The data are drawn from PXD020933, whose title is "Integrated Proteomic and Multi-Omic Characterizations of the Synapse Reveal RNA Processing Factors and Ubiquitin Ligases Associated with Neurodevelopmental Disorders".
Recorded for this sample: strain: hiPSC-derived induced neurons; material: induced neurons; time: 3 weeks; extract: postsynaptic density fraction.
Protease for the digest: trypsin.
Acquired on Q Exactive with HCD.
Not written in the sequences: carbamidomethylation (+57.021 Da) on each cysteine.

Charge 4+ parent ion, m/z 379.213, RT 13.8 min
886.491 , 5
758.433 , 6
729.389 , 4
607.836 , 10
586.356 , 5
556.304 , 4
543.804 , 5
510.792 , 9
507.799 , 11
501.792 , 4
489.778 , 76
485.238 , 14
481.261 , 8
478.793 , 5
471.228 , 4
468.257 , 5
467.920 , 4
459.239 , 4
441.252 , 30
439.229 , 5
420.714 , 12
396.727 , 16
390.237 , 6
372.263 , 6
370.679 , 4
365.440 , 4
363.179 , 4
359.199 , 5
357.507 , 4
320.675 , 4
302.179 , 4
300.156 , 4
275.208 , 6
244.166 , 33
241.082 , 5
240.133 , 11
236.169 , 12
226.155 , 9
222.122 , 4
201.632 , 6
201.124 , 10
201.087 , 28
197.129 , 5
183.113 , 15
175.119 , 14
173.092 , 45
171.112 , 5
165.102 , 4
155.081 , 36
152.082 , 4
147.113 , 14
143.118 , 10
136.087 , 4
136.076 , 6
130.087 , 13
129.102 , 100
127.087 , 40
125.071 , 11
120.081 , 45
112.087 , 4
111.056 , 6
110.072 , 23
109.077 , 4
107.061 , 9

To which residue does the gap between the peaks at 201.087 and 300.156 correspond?
That is a gap of 99.069, so it matches valine (V) (residue mass 99.068).

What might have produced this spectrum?
AEVAEKQATDVKPK
Chance of being right: 99%
Not ruled out: none

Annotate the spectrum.
- 147.113: y1
- 244.166: y2
- 372.263: y3
- 236.169: y4++
- 586.356: y5
- 758.433: y7
- 886.491: y8
- 507.799: y9++
- 607.836: y11++
- 201.087: b2
- 300.156: b3
- 129.102: y1-H2O
- 130.087: y1-NH3
- 226.155: y2-H2O
- 173.092: a2

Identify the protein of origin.
Microtubule-associated protein 1B (MAP1B, P46821, Homo sapiens), residues 618 to 631.

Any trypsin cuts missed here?
1 left uncut: after K6.

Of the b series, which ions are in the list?
b2 and b3.

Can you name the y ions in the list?
y1, y2, y3, y4, y5, y7, y8, y9 and y11.